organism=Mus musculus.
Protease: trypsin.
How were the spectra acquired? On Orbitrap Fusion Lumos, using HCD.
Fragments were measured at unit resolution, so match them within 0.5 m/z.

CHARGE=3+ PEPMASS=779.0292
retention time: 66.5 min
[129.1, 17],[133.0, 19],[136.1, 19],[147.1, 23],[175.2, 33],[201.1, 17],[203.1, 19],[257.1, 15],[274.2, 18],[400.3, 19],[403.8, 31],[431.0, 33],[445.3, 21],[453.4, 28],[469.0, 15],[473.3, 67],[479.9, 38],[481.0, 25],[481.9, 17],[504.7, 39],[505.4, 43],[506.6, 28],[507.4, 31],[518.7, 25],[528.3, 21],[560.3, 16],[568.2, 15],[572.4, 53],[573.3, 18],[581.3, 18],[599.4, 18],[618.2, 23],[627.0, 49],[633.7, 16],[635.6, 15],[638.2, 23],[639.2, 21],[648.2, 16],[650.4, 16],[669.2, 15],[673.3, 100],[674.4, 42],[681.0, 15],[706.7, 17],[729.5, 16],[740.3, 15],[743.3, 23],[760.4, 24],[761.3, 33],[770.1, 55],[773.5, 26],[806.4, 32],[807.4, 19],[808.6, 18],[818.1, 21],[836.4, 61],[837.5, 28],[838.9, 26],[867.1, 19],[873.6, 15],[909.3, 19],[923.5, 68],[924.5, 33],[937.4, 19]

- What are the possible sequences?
  RNEKYDMVTDC(+57.02)SYTVAQVR
Confidence: firm, 99%

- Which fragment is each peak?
  - a1, 129.1
- imm(Y), 136.1
- y1, 175.2
- y2-NH3, 257.1
- y2, 274.2
- b3, 400.3
- b6 2+, 403.8
- y4, 473.3
- b8 2+, 518.7
- b4, 528.3
- b9-H2O 2+, 560.3
- y5, 572.4
- y5 isotope, 573.3
- b10 2+, 627.0
- y11 2+, 650.4
- y6, 673.3
- y6 isotope, 674.4
- b11 2+, 706.7
- b6, 806.4
- b6 isotope, 807.4
- y7, 836.4
- y7 isotope, 837.5
- y8, 923.5
- y8 isotope, 924.5
- b7, 937.4

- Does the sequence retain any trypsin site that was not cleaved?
  Missed cleavage count: 2; located after R1 and K4.

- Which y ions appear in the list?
  y1, y2, y4, y5, y6, y7, y8 and y11.

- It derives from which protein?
  Olfactomedin-like protein 3 (Olfml3, Q8BK62), residues 125 to 143.

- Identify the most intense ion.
  The peak at m/z 673.3 belongs to y6, i.e. the last 6 residues (TVAQVR), charge 1+.